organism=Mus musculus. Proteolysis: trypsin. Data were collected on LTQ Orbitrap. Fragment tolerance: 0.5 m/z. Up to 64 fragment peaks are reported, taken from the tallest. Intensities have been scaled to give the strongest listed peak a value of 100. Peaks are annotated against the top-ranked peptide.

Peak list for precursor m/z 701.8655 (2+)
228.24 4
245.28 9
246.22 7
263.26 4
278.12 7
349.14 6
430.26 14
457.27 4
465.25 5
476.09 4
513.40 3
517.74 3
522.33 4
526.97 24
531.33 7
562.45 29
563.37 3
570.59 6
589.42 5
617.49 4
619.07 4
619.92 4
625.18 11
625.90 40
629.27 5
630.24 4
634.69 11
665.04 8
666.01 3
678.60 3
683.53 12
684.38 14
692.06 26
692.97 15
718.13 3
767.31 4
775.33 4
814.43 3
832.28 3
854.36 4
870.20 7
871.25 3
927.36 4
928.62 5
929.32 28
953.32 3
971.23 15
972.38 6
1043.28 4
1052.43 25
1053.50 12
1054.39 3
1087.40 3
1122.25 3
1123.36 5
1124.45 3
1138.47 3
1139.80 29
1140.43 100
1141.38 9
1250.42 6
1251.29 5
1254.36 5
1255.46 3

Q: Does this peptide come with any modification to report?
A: Yes, specifically a heavy SILAC label on K1, carbamidomethylation on C10 and a heavy SILAC label on K12.

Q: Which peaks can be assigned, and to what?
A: 476.09 y3; 718.13 y5; 775.33 y6; 832.28 y7; 929.32 y8; 465.25 y8(2+); 1043.28 y9; 522.33 y9(2+); 1140.43 y10; 634.69 y11(2+); 263.26 b2; 927.36 b9; 1087.40 b10; 1123.36 y10-NH3; 245.28 b2-H2O; 457.27 b4-NH3; 625.90 b11(2+) or y11-H2O(2+); 1124.45 y10-NH3 M+1; 1141.38 y10 M+1

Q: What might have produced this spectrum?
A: K(+6)QPNPGGELC(cam)YK(+6) (99%)

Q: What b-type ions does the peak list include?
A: b2, b9 and b10.

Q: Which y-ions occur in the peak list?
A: y3, y5, y6, y7, y8, y9, y10 and y11.

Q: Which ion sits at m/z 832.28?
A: That peak, m/z 832.28, is y7: the last 7 residues (GGELCYK), charge 1+.

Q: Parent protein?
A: Tubulin--tyrosine ligase-like protein 12 (Ttll12, Q3UDE2), residues 84 to 95.